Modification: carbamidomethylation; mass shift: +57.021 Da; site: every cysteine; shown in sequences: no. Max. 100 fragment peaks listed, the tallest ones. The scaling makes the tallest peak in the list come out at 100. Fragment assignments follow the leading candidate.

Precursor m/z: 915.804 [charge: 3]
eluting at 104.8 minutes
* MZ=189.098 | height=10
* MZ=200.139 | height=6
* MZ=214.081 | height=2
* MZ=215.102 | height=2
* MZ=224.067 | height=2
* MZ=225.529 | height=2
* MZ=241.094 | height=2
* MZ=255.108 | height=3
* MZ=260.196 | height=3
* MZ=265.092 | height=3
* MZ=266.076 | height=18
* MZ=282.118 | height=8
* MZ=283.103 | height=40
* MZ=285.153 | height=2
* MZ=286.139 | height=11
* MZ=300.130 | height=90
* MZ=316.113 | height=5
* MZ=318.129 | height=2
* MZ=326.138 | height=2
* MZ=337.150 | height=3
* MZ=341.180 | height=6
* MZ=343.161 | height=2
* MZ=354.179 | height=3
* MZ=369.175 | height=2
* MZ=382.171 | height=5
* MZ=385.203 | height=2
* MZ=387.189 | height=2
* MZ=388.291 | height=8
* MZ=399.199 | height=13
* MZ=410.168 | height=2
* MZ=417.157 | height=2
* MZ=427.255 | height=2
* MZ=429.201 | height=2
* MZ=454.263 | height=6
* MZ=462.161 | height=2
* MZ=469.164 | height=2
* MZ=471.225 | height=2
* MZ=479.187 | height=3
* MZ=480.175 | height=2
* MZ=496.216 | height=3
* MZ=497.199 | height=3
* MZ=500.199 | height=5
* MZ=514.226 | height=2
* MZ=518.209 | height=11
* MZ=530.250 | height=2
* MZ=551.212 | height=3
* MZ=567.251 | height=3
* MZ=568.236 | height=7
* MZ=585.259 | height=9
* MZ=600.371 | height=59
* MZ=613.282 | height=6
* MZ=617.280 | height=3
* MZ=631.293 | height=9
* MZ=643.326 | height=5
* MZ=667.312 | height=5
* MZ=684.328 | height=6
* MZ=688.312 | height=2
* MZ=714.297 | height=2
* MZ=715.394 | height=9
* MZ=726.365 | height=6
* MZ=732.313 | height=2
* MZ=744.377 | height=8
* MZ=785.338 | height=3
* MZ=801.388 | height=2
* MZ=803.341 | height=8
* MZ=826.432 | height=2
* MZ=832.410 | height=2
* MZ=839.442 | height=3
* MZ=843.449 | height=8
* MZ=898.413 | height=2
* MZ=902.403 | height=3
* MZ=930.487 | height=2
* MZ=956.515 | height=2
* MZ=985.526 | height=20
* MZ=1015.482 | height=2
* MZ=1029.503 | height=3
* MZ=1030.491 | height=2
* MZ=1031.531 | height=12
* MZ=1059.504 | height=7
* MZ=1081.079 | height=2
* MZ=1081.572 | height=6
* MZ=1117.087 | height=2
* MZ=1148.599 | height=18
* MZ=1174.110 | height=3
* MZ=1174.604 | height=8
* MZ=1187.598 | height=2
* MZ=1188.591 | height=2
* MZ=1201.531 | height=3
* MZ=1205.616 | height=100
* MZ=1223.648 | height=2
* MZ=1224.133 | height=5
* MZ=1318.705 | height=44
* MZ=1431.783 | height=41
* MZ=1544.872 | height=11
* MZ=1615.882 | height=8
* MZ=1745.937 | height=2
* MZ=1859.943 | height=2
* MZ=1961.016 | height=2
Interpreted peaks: y2 +LK at 260.196 | y3 +K at 388.291 | y5 +PD at 600.371 | y6 +D at 715.394 | y7 +Q at 843.449 | y9 +AA at 985.526 | y10 +Y at 1148.599 | y11 +G at 1205.616 | y12 +I at 1318.705 | y13 +L at 1431.783 | y14 +I at 1544.872 | y15 +A at 1615.882 | y17 +DE at 1859.943 | y17(2+) at 930.487 | y18 +T at 1961.016 | y19(2+) +T at 1031.531 | y20(2+) +V at 1081.079 | y22(2+) +DA at 1174.110 | y23(2+) +V at 1223.648 | b3 +NGQ at 300.130 | b4 +V at 399.199 | b5 +D at 514.226 | b6 +A at 585.259 | b7 +V at 684.328 | b12 at 1201.531 | y7-NH3 at 826.432 | y11-H2O at 1187.598 | y11-NH3 at 1188.591 | b3-H2O at 282.118 | b3-NH3 at 283.103 | b4-NH3 at 382.171 | b5-H2O at 496.216 | b5-NH3 at 497.199 | b6-H2O at 567.251 | b6-NH3 at 568.236 | b7-NH3 at 667.312 | int. VD at 215.102 | int. GQV at 285.153 | int. VDA at 286.139 | int. DEA at 316.113 | int. TTD at 318.129 | int. PDK at 341.180 | int. QVD at 343.161 | int. DAVT at 387.189 | int. TDEA at 417.157 | int. EAIL at 427.255 | int. DEAI at 429.201 | int. PDKL at 454.263
Proposed peptide: NGQVDAVTTDEAILIGYAAQDPDKLK (very high)
Mods: none | Molecular formula: C119H193N31O43 | Calculated monoisotopic mass: 2744.3869 Da | Intensity explained: 75% | Bonds covered: 19 of 25 | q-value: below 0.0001

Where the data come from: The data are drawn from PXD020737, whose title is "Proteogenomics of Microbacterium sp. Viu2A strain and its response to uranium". Sample origin: Microbacterium sp. The sample: strain: Viu2A. Digestion enzyme: trypsin. For these measurements the instrument was Q Exactive HF.